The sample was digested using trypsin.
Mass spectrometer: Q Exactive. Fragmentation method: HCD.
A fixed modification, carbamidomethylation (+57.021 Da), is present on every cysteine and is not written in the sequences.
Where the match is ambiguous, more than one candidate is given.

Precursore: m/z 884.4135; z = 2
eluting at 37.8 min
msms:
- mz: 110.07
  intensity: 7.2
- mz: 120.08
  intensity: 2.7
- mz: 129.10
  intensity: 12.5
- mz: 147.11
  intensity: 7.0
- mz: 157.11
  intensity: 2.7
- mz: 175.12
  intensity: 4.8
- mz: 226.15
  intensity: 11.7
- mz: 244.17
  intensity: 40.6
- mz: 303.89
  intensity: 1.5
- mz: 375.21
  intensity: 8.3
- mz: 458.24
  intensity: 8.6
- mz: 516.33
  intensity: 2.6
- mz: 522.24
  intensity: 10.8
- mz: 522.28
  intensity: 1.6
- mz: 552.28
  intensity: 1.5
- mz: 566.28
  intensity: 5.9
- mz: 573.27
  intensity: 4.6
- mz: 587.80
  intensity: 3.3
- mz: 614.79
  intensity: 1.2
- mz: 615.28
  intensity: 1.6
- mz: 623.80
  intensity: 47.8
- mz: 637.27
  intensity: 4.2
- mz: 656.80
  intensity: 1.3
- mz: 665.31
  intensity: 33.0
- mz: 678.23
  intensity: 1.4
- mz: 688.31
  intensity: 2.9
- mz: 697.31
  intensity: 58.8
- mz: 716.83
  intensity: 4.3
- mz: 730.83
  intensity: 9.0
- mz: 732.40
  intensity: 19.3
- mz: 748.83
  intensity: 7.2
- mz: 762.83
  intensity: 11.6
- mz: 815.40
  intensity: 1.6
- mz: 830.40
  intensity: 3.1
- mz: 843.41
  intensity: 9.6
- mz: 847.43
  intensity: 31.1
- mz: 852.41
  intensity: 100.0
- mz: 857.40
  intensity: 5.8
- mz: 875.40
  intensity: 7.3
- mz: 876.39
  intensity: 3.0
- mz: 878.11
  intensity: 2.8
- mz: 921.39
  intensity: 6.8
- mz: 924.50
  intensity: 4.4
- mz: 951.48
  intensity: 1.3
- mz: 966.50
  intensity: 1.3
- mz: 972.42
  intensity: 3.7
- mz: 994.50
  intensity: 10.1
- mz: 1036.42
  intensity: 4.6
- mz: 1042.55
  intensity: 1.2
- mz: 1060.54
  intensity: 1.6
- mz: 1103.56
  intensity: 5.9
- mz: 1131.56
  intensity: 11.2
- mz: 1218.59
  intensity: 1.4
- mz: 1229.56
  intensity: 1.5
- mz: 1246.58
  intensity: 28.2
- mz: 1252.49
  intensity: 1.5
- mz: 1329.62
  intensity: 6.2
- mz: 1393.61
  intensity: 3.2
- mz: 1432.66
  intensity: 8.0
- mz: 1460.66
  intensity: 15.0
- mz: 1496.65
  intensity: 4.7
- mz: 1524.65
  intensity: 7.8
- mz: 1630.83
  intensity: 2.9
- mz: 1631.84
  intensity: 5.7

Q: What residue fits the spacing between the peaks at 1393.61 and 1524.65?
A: gap=131.04; residue=methionine (M); residue mass=131.04

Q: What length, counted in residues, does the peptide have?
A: Length: 14 residues.

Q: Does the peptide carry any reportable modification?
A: Yes. Modification entry: oxidation on M11.

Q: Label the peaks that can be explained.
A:
147.11: y1
244.17: y2
375.21: y3
522.24: y4
637.27: y5
921.39: y7
1036.42: y8
1252.49: y10
516.33: b4
732.40: b6
847.43: b7
994.50: b8
1131.56: b9
566.28: b9^2+
1246.58: b10
623.80: b10^2+
1393.61: b11
697.31: b11^2+
1524.65: b12
762.83: b12^2+
129.10: y1-18
226.15: y2-18
458.24: y4-64
573.27: y5-64
857.40: y7-64
972.42: y8-64
830.40: b7-17
1229.56: b10-17
614.79: b10-18^2+
615.28: b10-17^2+
1329.62: b11-64
688.31: b11-18^2+
1460.66: b12-64
966.50: a8
1103.56: a9
1218.59: a10
852.41: p-64^2+
875.40: p-18^2+
110.07: imm(H)
120.08: imm(F)

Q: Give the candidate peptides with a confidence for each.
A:
#1 RVFITDDFHDM[Oxidation]MPK, probability 0.99

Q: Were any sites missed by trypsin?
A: Cleavage was missed after R1, for a total of 1.